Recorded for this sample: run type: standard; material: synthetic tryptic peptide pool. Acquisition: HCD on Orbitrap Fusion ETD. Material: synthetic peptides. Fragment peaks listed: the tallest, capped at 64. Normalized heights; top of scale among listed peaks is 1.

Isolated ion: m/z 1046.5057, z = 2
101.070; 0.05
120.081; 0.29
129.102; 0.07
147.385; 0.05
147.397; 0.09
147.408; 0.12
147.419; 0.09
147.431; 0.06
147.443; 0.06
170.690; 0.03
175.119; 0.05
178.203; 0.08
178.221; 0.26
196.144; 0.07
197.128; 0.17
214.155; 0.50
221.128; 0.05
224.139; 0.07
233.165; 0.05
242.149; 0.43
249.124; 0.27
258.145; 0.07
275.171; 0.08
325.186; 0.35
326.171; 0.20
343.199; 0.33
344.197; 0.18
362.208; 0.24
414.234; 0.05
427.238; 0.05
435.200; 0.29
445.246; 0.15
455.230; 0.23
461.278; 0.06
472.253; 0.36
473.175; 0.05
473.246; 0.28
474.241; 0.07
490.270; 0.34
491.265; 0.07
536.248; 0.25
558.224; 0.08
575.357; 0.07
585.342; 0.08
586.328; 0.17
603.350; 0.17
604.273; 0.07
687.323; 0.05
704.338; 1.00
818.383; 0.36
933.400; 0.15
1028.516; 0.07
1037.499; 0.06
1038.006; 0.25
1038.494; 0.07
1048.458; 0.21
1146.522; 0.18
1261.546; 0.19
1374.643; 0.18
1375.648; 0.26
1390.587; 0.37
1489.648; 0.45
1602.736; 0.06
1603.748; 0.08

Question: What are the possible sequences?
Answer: QITFIVEDVNDNPATC[Carbamidomethyl]QK [0.99]

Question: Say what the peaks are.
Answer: 101.07 a1; 120.08 immonium F; 129.10 y1-H2O; 214.16 a2; 221.13 internal-TF-CO; 224.14 b2-H2O; 242.15 b2; 249.12 internal-TF; 258.15 y2-NH3; 275.17 y2; 325.19 b3-H2O; 326.17 b3-NH3; 343.20 b3; 344.20 internal-ITF-H2O; 362.21 internal-ITF; 435.20 y3; 461.28 internal-TFIV; 472.25 b4-H2O; 473.25 b4-NH3; 490.27 b4; 491.27 b4 iso1; 536.25 y4; 575.36 a5; 585.34 b5-H2O; 586.33 b5-NH3; 603.35 b5; 704.34 y6; 818.38 y7; 933.40 y8; 1028.52 b9-NH3; 1037.50 precursor-H2O²⁺; 1146.52 y10; 1261.55 y11; 1390.59 y12; 1489.65 y13; 1602.74 y14; 1603.75 y14 iso1